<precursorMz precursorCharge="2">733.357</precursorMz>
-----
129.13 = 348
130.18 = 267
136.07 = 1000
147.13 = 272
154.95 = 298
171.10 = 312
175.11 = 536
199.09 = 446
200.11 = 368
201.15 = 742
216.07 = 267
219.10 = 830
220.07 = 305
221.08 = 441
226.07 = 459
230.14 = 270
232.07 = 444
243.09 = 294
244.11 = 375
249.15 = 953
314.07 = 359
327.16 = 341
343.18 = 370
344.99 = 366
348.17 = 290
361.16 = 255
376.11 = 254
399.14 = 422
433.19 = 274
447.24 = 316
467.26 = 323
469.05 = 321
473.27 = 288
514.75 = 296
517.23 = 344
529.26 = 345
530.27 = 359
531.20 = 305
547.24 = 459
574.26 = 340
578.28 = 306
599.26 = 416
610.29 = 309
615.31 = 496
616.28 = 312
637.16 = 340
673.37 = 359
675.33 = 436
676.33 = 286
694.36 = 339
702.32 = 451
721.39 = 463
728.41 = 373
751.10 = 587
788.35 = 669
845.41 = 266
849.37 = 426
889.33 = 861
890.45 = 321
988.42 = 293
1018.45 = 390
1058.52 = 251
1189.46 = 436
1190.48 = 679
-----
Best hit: LYGNETIQGEWR (99%)
Chemical formula: C65H96N18O21
Calculated mass: 1464.6997 Da
Share of listed intensity explained: 27%
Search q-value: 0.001
Taxon: Trichodesmium erythraeum
Measured neutral mass: 1464.699 Da
Order taken from the database: L1-Y2, G3-N4, G9-E10
Peak labels: 136.07 imm Y, 175.11 y_1, 249.15 a_2, 343.18 y_2-H2O, 361.16 y_2, 473.27 y_3-NH3, 547.24 y_4, 675.33 y_5, 788.35 y_6, 889.33 y_7, 890.45 y_7 iso1, 1018.45 y_8, 1189.46 y_10

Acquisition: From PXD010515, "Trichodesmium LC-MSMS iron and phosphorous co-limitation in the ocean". The sample was sourced from Trichodesmium erythraeum IMS101. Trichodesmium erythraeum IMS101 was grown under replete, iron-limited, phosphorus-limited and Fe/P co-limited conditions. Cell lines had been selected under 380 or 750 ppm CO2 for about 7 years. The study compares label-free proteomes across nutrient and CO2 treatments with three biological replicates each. Recorded for this sample: strain: IMS101. Peptides were produced with trypsin as the protease. MS used: Orbitrap Fusion. The fragment scans are low resolution (about ±0.5 m/z).